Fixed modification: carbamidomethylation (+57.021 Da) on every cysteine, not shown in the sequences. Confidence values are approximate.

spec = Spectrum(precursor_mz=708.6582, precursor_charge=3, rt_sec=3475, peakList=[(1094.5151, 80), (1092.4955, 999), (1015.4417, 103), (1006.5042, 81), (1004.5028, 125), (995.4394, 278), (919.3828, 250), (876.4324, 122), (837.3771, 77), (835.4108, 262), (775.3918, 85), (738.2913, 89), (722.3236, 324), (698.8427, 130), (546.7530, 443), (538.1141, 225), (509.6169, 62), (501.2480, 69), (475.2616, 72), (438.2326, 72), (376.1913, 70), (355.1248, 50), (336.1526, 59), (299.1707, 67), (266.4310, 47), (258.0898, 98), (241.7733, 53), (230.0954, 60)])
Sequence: QAM[+15.9949]SLEENLPCISCVSNR
Estimated probability: 0.90
Modifications: oxidation on M3 | Theoretical neutral mass: 2122.9446 Da | From protein: Plexin-B2 (PLXNB2, O15031) | Organism: Homo sapiens | Measured neutral mass: 2122.953 Da | Order not shown by the fragments: Q1-N8, S13-C14, S16-R18
Interpreted peaks:
* 230.0954 = internal PC-28
* 258.0898 = internal PC
* 376.1913 = y3
* 475.2616 = y4
* 546.7530 = y9^2+
* 722.3236 = y6
* 835.4108 = y7
* 837.3771 = y14-17^2+
* 919.3828 = b8
* 995.4394 = y8
* 1015.4417 = b9-17
* 1092.4955 = y9

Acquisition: Taxon: Homo sapiens. The sample: material: exosomes (extracellular vesicles) from AML blasts; clinical group: acute myeloid leukemia; method: LC-MS/MS, Q Exactive. The protease here was trypsin. Method used for fragmentation: HCD.